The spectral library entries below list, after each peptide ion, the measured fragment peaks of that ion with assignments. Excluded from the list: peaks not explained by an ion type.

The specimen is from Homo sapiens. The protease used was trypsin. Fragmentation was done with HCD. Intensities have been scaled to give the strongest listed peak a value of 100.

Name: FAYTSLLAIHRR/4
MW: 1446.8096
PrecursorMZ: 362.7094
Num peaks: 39
110.0718 12 immonium H
112.0876 5 immonium R-NH3
120.0813 49 immonium F
136.0761 43 immonium Y
157.1091 3 y1-H2O
157.1339 16 internal LA-CO
175.1194 29 y1
185.1293 7 internal LA
191.1184 11 a2
199.1810 5 internal LL-CO
207.1131 10 internal AY-CO
219.1133 13 b2
226.1300 7 y3-NH3++
227.1757 3 internal LL
234.6437 11 y3++
235.1080 6 internal AY
237.1237 3 internal YT-CO
247.1078 5 internal YT-H2O
265.1196 4 internal YT
282.6722 8 y4-NH3++
291.1854 14 y4++
294.1681 4 internal HR
322.1895 2 internal AIH
326.7043 66 y5++
336.1558 3 internal AYT
374.7342 7 y6-NH3++
382.1776 4 b3
383.2464 100 y6++
439.7888 18 y7++
451.2531 19 y3-NH3
465.2136 4 b4-H2O
468.2807 5 y3
478.2894 4 internal AIHR
483.3062 6 y8++
533.8284 6 y9++
552.2477 4 b5-H2O
564.3396 7 y4-NH3
635.3769 10 y5-NH3
748.4594 2 y6-NH3
Reliability: 99%